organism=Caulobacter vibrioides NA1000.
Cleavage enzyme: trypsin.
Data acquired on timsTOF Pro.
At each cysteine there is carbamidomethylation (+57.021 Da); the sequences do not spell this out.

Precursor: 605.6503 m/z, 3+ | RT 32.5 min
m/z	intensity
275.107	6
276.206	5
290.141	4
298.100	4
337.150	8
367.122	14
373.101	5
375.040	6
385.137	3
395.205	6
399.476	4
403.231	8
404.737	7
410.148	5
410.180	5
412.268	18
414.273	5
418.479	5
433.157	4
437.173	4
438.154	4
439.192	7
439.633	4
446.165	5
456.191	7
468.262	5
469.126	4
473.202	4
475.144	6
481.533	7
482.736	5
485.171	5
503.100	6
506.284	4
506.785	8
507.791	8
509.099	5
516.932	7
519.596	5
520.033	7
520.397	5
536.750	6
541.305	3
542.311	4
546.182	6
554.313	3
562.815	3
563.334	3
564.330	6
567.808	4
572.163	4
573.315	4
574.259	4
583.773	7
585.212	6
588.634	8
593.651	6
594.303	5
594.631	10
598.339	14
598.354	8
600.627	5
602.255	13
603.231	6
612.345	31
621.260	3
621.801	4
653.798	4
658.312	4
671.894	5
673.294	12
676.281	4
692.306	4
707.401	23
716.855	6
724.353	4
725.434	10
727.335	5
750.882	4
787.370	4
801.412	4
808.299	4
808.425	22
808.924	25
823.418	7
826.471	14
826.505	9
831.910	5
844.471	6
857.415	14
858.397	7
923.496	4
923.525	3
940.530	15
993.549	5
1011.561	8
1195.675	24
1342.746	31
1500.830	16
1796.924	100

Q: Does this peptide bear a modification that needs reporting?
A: No, nothing to report.

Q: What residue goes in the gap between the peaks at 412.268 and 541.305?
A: Gap 129.037: glutamate (E), residue mass 129.043.

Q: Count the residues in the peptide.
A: Residues: 17.

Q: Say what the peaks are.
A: 412.268 [y3]; 541.305 [y4]; 612.345 [y5]; 725.434 [y6]; 826.471 [y7]; 940.530 [y8]; 1011.561 [y9]; 506.284 [y9(2+)]; 562.815 [y10(2+)]; 1195.675 [y11]; 598.339 [y11(2+)]; 1342.746 [y12]; 707.401 [y13(2+)]; 1500.830 [y14]; 808.425 [y15(2+)]; 473.202 [b5]; 404.737 [y7-18(2+)]; 923.496 [y8-17]; 993.549 [y9-18]; 554.313 [y10-17(2+)]; 298.100 [b3-17]; 385.137 [b4-17]; 602.255 [b6-18]; 603.231 [b6-17]; 673.294 [b7-18]; 787.370 [b8-17]; 857.415 [b9-18]; 858.397 [b9-17]; 395.205 [internal-EHK]; 403.231 [internal-AFAL]; 808.924 [y15(2+) M+1]

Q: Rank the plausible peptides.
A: QADSAFALANTIAEHKK
How sure: 0.99

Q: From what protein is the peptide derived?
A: O-succinylhomoserine sulfhydrylase (metZ, A0A0H3C9I9), residues 267 to 283.

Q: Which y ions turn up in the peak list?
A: y3, y4, y5, y6, y7, y8, y9, y10, y11, y12, y13, y14 and y15.

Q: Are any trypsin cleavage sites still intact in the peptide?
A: The missed-cleavage count is 1, with no cut after K16.

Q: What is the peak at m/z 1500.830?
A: m/z 1500.830 is labelled y14, which refers to the last 14 residues (SAFALANTIAEHKK), charge 1+.